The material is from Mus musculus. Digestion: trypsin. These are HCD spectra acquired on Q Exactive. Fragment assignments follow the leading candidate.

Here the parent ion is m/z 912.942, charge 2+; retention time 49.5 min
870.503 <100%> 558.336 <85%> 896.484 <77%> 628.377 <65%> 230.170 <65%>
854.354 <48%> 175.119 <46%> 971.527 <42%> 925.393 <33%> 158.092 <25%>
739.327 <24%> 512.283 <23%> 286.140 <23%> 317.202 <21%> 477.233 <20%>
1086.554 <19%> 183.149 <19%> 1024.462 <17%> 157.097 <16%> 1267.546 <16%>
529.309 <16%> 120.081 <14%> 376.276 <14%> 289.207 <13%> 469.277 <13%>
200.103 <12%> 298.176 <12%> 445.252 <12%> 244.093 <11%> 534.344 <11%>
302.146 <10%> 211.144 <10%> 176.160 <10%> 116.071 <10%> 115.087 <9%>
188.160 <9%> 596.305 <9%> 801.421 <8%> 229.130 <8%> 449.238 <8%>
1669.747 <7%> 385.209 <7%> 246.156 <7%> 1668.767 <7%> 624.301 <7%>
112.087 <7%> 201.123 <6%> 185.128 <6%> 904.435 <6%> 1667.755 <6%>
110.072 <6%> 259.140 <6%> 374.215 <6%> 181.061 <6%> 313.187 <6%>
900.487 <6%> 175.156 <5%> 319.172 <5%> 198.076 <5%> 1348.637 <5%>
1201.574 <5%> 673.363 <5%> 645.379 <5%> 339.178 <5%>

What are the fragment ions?
* 112.087 = R-NH3 immonium
* 120.081 = F immonium
* 158.092 = y1-NH3
* 175.119 = y1
* 185.128 = int(IA)
* 200.103 = int(AQ)
* 229.130 = y2-NH3
* 230.170 = whole tag
* 244.093 = int(QD)
* 246.156 = y2
* 286.140 = int(DAV)
* 289.207 = a1
* 313.187 = int(IAQ)
* 317.202 = b1
* 374.215 = y3
* 445.252 = y4
* 449.238 = a2
* 477.233 = b2
* 558.336 = y5
* 596.305 = a3
* 624.301 = b3
* 673.363 = y6
* 739.327 = b4
* 801.421 = y7
* 854.354 = b5
* 900.487 = y8
* 904.435 = parent-NH3(2+)
* 925.393 = b6
* 971.527 = y9
* 1024.462 = b7
* 1086.554 = y10
* 1201.574 = y11
* 1267.546 = b9

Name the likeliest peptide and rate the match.
#1 (tmt)-SC(cam)FDDAVQDIAQAR (prob. 0.99)

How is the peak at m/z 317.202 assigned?
The peak at m/z 317.202 is assigned to b1, which represents the first residue (S), charge 1+.

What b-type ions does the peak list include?
b1, b2, b3, b4, b5, b6, b7 and b9.

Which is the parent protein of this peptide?
Kelch domain-containing protein 4 (Klhdc4, Q921I2), residues 570 to 583.